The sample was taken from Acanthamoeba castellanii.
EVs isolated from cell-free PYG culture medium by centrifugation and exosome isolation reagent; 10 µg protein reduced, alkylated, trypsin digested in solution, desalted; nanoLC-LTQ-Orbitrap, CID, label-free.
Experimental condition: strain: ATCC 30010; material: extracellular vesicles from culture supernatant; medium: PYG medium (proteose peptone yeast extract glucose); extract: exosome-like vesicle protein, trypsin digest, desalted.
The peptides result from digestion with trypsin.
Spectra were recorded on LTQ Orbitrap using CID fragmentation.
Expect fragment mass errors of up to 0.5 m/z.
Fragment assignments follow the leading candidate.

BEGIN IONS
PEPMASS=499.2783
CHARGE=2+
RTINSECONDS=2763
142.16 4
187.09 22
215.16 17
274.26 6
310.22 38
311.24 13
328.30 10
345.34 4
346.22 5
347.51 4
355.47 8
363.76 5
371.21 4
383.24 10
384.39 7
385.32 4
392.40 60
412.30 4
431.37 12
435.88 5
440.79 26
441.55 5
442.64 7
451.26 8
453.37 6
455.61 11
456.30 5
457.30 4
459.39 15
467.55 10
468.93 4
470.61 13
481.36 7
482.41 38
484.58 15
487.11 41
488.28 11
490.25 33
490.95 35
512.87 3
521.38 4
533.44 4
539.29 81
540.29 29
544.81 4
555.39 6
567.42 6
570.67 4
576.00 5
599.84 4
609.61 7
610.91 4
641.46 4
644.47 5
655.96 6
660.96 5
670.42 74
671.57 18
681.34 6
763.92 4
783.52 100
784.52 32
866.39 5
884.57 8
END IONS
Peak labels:
482.41,y5
539.29,y6
670.42,y7
783.52,y8
392.40,y8^2
884.57,y9
215.16,b2
328.30,b3
459.39,b4
644.47,b7
440.79,b9^2
521.38,y6-H2O
310.22,b3-H2O
555.39,b6-H2O
187.09,a2
431.37,a4
490.25,precursor-H2O^2
540.29,y6+i
671.57,y7+i
784.52,y8+i
Top hit: ITIMGGAVHV, 0.99
Mods: none; Elemental formula: C44H76N12O12S; Theoretical neutral mass: 996.5426 Da; Mass error: -0.6 ppm; Intensity explained: 65%; Bond coverage: 7 of 9; Protein: Inosineuridine preferring nucleoside hydrolase family protein (ACA1_101060, L8GG65); Residues: 173-182